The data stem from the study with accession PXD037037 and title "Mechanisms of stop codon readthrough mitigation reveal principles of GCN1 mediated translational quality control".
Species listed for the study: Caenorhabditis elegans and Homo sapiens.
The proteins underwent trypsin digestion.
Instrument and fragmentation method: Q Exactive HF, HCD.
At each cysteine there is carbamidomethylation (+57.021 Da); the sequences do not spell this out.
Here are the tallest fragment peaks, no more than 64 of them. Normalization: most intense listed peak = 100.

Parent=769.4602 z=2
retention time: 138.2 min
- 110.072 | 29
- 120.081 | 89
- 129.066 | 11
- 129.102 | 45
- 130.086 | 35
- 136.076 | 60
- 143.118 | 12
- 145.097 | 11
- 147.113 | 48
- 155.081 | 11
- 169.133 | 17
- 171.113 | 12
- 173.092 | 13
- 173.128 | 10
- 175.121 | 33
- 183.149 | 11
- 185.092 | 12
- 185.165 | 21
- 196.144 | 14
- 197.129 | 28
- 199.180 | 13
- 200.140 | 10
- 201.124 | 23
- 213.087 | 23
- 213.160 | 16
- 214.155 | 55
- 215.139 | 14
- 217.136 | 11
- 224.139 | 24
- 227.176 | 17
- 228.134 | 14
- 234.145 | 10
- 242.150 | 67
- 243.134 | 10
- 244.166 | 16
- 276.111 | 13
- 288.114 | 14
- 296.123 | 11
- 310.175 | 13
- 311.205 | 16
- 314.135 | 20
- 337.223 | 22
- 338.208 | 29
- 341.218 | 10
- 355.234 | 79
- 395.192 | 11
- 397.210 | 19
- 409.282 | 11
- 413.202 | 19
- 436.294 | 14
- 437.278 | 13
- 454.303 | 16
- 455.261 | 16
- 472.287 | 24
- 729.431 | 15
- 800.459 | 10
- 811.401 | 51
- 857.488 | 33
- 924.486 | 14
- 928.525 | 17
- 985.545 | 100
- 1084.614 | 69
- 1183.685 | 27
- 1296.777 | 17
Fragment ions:
* 175.121 = y(1) +R
* 472.287 = y(4) +PSI
* 729.431 = y(7) +SGL
* 800.459 = y(8) +A
* 857.488 = y(9) +G
* 928.525 = y(10) +A
* 985.545 = y(11) +G
* 1084.614 = y(12) +V
* 1183.685 = y(13) +V
* 1296.777 = y(14) +L
* 242.150 = b(2) +QL
* 355.234 = b(3) +L
* 454.303 = b(4) +V
* 455.261 = y(4)-NH3
* 224.139 = b(2)-H2O
* 337.223 = b(3)-H2O
* 338.208 = b(3)-NH3
* 436.294 = b(4)-H2O
* 437.278 = b(4)-NH3
* 214.155 = a(2)
* 129.066 = int. GA
* 143.118 = int. GL-CO
* 171.113 = int. GL
* 173.128 = int. SI-CO
* 185.092 = int. PS
* 185.165 = int. LV-CO
* 199.180 = int. LL-CO
* 201.124 = int. SI
* 213.160 = int. LV
* 227.176 = int. LL
* 228.134 = int. VGA
Proposed peptide: QLLVVGAGASGLPSIR, probability 99%
Mods: none
Elemental formula: C68H120N20O20
Mass error: +4.6 ppm
Explained intensity: 54%
Observed mass: 1536.906 Da
Residues whose order the peaks leave open: Q1-L2, S10-L12, P13-I15